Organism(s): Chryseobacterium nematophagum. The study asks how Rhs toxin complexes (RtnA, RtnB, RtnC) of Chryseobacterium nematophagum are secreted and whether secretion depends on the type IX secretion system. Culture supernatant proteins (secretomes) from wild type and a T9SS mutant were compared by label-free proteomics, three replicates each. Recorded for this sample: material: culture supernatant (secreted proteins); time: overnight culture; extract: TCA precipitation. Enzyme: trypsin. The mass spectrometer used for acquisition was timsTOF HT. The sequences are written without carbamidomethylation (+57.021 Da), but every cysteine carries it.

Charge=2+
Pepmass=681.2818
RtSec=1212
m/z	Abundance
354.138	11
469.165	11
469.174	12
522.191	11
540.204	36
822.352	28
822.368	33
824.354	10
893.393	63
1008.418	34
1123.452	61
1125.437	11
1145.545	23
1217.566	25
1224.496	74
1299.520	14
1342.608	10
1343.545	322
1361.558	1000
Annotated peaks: [(822.352, "y6"), (893.393, "y7 +A"), (1008.418, "y8 +D"), (1123.452, "y9 +D"), (1224.496, "y10 +T"), (354.138, "b3 +HTD"), (469.165, "b4 +D"), (540.204, "b5 +A"), (522.191, "b5-H2O"), (1361.558, "p")]
First choice: HTDDAPNECFR
Estimated probability: 99%
PTMs: only the fixed ones; Elemental formula: C55H80N18O21S; Monoisotopic mass: 1360.5466 Da; Mass error: +1.8 ppm; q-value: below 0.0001; Precursor neutral mass: 1360.549 Da; Stretches of unproven order: P6-R11